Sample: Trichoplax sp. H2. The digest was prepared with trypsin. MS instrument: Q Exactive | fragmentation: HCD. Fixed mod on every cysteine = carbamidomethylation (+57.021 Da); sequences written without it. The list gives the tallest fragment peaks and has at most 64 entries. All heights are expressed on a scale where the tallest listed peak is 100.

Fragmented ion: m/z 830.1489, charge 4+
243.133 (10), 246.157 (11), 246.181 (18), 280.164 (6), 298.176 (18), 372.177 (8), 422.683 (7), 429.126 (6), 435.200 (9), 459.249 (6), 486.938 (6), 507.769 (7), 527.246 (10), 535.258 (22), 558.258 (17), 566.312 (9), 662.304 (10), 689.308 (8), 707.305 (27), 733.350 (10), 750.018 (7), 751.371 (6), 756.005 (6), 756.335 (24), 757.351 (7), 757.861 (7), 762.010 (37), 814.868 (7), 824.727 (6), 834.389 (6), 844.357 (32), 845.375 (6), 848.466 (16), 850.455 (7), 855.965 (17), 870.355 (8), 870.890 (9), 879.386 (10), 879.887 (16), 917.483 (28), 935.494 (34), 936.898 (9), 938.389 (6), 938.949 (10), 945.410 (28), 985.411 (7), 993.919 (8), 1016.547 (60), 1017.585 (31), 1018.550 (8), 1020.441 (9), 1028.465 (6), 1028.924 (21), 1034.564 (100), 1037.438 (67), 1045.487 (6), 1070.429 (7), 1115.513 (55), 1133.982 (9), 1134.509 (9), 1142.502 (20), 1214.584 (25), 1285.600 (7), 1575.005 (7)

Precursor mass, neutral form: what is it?
A neutral mass of 3316.566 Da follows from (m/z − 1.00728) × 4.

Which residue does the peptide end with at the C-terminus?
K, that is, lysine.

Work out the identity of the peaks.
246.181 = y2 +VK | 535.258 = y4 +CE | 707.305 = y6 +GD | 844.357 = y7 +H | 422.683 = y7^2+ | 945.410 = y8 +T | 1115.513 = y10 +VA | 558.258 = y10^2+ | 1214.584 = y11 +V | 1285.600 = y12 +A | 757.351 = y14^2+ +NN | 814.868 = y15^2+ +D | 879.386 = y16^2+ +E | 936.898 = y17^2+ +D | 993.919 = y18^2+ +N | 1037.438 = y19^2+ +S | 1142.502 = y21^2+ +PI | 762.010 = y21^3+ | 848.466 = b8 | 935.494 = b9 +S | 1034.564 = b10 +V | 566.312 = b11^2+ +P | 870.890 = y16-NH3^2+ | 985.411 = y18-NH3^2+ | 1028.924 = y19-NH3^2+ | 1133.982 = y21-NH3^2+ | 917.483 = b9-H2O | 459.249 = b9-H2O^2+ | 1016.547 = b10-H2O | 280.164 = internal PIS-H2O | 298.176 = internal PIS | 527.246 = internal PISND | 879.887 = y16^2+ isotope

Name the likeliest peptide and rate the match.
AIGNLLHESVPISNDEDNNAVVATHGDCEVK
Probability correct: 0.99

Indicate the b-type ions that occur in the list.
b8, b9, b10 and b11.

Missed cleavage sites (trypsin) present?
None were missed.

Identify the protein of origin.
serine--tRNA ligase (TRIADDRAFT_25588, B3RWV6, Trichoplax adhaerens), residues 135 to 165.

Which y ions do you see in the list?
y2, y4, y6, y7, y8, y10, y11, y12, y14, y15, y16, y17, y18, y19 and y21.